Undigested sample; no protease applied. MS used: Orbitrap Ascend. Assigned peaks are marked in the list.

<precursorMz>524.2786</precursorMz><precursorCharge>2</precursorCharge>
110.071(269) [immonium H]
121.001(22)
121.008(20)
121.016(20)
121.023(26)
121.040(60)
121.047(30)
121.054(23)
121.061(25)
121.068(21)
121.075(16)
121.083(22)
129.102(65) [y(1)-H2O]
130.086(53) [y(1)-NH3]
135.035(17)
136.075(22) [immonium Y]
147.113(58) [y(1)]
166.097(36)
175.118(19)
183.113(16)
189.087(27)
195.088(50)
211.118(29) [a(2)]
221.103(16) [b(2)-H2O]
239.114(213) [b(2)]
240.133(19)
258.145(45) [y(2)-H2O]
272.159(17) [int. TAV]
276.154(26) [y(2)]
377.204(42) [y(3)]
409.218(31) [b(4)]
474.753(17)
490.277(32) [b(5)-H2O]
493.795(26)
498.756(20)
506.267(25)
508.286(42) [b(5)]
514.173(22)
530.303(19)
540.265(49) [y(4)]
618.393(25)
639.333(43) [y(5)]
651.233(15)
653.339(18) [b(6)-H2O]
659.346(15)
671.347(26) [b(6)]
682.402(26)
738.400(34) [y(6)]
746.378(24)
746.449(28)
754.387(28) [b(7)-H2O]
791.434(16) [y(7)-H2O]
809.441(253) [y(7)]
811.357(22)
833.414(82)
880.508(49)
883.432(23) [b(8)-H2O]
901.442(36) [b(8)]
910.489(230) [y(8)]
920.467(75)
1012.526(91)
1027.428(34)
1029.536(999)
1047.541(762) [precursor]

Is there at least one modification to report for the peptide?
No reportable modification.

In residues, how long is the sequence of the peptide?
9 residues.

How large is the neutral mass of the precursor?
1046.543 Da, i.e. (m/z − 1.00728) × 2.

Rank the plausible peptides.
HTAVVYTEK (0.99)

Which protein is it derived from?
Host cell factor 1 (HCFC1, P51610), residues 203 to 211.

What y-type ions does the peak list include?
y1, y2, y3, y4, y5, y6, y7 and y8.

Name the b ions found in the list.
b2, b4, b5, b6 and b8.